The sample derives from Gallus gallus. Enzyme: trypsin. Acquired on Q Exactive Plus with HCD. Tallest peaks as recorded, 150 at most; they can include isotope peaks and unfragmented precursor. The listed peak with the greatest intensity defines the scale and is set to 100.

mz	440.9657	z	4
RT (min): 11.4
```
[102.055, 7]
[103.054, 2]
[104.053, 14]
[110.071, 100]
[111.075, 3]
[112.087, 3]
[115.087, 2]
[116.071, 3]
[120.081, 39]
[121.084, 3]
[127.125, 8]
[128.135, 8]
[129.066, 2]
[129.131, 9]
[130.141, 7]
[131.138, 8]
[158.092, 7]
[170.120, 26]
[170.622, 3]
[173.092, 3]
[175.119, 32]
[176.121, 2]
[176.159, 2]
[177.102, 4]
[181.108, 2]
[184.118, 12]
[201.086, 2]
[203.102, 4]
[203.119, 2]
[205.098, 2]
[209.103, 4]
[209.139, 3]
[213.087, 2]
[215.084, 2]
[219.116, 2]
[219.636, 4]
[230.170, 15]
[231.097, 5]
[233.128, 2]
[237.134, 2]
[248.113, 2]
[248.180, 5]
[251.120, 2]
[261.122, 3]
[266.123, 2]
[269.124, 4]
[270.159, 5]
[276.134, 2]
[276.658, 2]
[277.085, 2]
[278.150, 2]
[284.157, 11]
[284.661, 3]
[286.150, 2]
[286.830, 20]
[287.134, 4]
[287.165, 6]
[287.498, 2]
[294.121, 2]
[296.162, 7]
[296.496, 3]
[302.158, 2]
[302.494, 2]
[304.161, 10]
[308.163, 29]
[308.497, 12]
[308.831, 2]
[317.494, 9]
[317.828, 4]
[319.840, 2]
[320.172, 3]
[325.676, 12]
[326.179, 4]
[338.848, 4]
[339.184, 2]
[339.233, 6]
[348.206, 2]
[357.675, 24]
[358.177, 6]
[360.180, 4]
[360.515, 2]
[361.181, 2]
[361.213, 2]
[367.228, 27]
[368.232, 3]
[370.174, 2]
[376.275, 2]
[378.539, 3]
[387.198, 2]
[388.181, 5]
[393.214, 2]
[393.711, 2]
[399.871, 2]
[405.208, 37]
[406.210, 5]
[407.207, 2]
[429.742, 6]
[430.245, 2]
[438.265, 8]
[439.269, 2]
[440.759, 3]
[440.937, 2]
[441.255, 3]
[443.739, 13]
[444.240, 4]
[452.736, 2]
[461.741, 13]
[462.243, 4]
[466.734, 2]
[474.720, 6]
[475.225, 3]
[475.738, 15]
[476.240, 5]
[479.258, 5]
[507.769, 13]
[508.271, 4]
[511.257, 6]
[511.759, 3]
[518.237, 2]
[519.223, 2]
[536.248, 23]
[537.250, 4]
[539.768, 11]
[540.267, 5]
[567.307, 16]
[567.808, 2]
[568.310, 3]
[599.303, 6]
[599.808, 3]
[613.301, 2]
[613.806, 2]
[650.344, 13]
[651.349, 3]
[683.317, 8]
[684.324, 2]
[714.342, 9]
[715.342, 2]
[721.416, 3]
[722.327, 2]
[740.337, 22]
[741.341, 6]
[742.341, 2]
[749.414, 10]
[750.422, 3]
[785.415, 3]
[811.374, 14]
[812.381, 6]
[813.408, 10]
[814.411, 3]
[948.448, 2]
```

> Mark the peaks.
175.119: y1 +R, 304.161: y2 +E, 405.208: y3 +T, 536.248: y4 +M, 683.317: y5 +F, 740.337: y6 +G, 811.374: y7 +A, 474.720: y8^2 +H, 367.228: b1 +(tmt)-H, 184.118: b1^2, 438.265: b2 +A, 219.636: b2^2, 567.307: b3 +E, 284.157: b3^2, 714.342: b4 +M(ox), 357.675: b4^2, 813.408: b5 +V, 407.207: b5^2, 475.738: b6^2 +H, 317.494: b6^3, 511.257: b7^2 +A, 539.768: b8^2 +G, 360.180: b8^3, 613.301: b9^2 +F, 158.092: y1-NH3, 286.150: y2-H2O, 287.134: y2-NH3, 387.198: y3-H2O, 388.181: y3-NH3, 518.237: y4-H2O, 519.223: y4-NH3, 722.327: y6-H2O, 650.344: b4-CH4SO, 749.414: b5-CH4SO, 466.734: b6-H2O^2, 339.233: a1, 785.415: a5, 129.066: int(AG), 173.092: int(AE-CO), 177.102: int(GF-CO), 181.108: int(HA-CO), 201.086: int(AE), 203.102: int(TE-CO), 205.098: int(GF), 209.103: int(HA), 209.139: int(VH-CO), 213.087: int(TE-H2O), 231.097: int(TE), 237.134: int(VH), 266.123: int(HAG), 276.134: int(AGF), 277.085: int(EM(ox)), 102.055: imm E, 104.053: imm M, 110.071: imm H, 112.087: imm R-NH3, 120.081: imm F, 230.170: tag ion, 127.125: reporter, 128.135: reporter, 129.131: reporter, 130.141: reporter, 131.138: reporter, 111.075: imm H M+1, 121.084: imm F M+1, 176.121: y1 M+1, 284.661: b3^2 M+1, 317.828: b6^3 M+1, 358.177: b4^2 M+1, 360.515: b8^3 M+1, 368.232: b1 M+1, 406.210: y3 M+1, 439.269: b2 M+1, 475.225: y8^2 M+1, 476.240: b6^2 M+1, 511.759: b7^2 M+1, 537.250: y4 M+1, 540.267: b8^2 M+1, 568.310: b3 M+1, 613.806: b9^2 M+1, 651.349: b4-CH4SO M+1, 684.324: y5 M+1, 715.342: b4 M+1, 741.341: y6 M+1, 742.341: y6 M+2, 750.422: b5-CH4SO M+1, 812.381: y7 M+1, 814.411: b5 M+1

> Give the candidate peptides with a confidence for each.
(tmt)-HAEM(ox)VHAGFMTER
Assignment confidence: 99%